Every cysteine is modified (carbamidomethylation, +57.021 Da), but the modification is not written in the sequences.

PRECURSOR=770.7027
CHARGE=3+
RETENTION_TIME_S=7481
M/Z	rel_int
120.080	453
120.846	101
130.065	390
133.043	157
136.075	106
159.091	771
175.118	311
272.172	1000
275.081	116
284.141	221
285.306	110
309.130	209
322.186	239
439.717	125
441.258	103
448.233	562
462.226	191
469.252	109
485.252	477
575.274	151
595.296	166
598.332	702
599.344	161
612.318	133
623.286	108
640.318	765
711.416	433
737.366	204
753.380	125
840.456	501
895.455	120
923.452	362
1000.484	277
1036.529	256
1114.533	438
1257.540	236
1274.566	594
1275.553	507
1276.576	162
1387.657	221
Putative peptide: AFLHGNPWLCNCEILYFR (prob. 0.99)
Elemental formula: C107H152N28O26S2 | Intensity explained: 71% | Cleavages seen: 13 of 17 | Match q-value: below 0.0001 | Protein: Platelet glycoprotein Ib alpha chain (GP1BA, P07359)
Explained peaks: [(120.080, "immonium F"), (133.043, "immonium C(cam)"), (136.075, "immonium Y"), (159.091, "immonium W"), (175.118, "y1"), (275.081, "int(CN)"), (284.141, "int(PW)"), (309.130, "int(HGN)"), (322.186, "y2"), (441.258, "a4"), (462.226, "b8++"), (469.252, "b4"), (485.252, "y3"), (598.332, "y4"), (612.318, "a6"), (623.286, "b6-NH3"), (640.318, "b6"), (711.416, "y5"), (737.366, "b7"), (840.456, "y6"), (895.455, "a8"), (923.452, "b8"), (1000.484, "y7"), (1036.529, "b9"), (1114.533, "y8"), (1257.540, "y9-NH3"), (1274.566, "y9"), (1387.657, "y10")]

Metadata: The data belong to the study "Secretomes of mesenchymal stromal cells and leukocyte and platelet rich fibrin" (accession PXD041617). Organism of origin: Homo sapiens. Conditions of this sample: material: L-PRF conditioned medium; extract: conditioned medium, 3 kDa ultrafiltration. Proteins were proteolysed with trypsin. Recorded with HCD fragmentation (instrument: LTQ Orbitrap Elite).